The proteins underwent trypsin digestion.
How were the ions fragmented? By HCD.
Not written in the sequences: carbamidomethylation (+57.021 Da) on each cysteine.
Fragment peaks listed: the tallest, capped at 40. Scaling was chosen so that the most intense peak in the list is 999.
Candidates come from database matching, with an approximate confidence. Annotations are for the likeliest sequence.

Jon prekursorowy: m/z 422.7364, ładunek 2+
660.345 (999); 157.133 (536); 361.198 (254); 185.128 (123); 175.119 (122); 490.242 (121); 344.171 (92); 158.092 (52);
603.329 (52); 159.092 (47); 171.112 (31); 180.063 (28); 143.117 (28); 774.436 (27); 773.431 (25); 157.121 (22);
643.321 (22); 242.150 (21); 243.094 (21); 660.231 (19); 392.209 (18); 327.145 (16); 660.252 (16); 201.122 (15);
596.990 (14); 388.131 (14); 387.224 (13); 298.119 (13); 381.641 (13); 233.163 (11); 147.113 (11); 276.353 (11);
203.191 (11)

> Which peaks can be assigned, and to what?
175.119 y1 +R
361.198 y2 +W
490.242 y3 +E
603.329 y4 +L
660.345 y5 +G
773.431 y6 +L
387.224 y6²⁺
185.128 b2 +AL
242.150 b3 +G
158.092 y1-NH3
344.171 y2-NH3
643.321 y5-NH3
157.133 a2
143.117 int. LG-CO
171.112 int. LG
159.092 W immonium

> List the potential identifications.
ALGLEWR (0.99)

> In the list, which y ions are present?
y1, y2, y3, y4, y5 and y6.

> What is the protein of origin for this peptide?
8-oxo-dGTP diphosphatase (AZI85_05070, A0A150WIZ1, Bdellovibrio bacteriovorus), residues 146 to 152; it is shared, with other genes numbering 2.

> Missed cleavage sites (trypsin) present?
No missed cleavages.

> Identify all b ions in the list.
b2 and b3.